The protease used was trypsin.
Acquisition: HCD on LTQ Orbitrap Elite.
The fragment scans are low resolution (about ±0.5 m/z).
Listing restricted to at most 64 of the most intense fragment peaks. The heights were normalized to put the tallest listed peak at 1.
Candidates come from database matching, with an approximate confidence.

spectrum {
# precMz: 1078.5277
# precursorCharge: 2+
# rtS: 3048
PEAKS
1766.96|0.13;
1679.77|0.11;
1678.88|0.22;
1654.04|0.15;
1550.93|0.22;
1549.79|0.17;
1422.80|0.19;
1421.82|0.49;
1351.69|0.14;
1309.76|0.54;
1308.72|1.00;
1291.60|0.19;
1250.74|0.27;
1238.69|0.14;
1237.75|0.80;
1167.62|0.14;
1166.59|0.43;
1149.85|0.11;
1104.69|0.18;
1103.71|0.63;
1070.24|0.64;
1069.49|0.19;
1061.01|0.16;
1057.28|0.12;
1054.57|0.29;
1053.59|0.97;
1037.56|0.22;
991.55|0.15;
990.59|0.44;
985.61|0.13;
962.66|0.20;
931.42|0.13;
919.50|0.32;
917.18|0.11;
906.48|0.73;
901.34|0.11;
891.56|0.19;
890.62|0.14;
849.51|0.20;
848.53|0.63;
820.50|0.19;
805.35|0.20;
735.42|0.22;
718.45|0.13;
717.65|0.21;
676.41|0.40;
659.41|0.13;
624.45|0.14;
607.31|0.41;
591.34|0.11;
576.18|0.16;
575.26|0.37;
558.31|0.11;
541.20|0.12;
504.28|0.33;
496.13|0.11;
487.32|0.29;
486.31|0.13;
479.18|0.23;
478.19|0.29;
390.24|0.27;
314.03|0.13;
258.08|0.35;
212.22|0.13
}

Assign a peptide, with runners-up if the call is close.
#1 KEGYEQIAALFTETANNEK | 0.99

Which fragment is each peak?
b2 = 258.08, y3 = 390.24, b4 = 478.19, y4-H2O = 486.31, y4-NH3 = 487.32, y4 = 504.28, y5-NH3 = 558.31, y5 = 575.26, y5 isotope = 576.18, b5 = 607.31, y6-NH3 = 659.41, y6 = 676.41, b6 = 735.42, y7 = 805.35, a7 = 820.50, b7 = 848.53, b7 isotope = 849.51, a8 = 891.56, y8 = 906.48, b8 = 919.50, b9 = 990.59, b9 isotope = 991.55, y9 = 1053.59, y9 isotope = 1054.57, precursor-H2O²⁺ = 1069.49, b10 = 1103.71, b10 isotope = 1104.69, y10 = 1166.59, y10 isotope = 1167.62, y11 = 1237.75, y11 isotope = 1238.69, b11 = 1250.74, y12-NH3 = 1291.60, y12 = 1308.72, y12 isotope = 1309.76, b12 = 1351.69, y13 = 1421.82, y13 isotope = 1422.80, y14 = 1549.79, y15 = 1678.88, y15 isotope = 1679.77, b16 = 1766.96

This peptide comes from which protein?
Rubrerythrin (Ccel_1869, B8I374, Ruminiclostridium cellulolyticum), residues 36 to 54.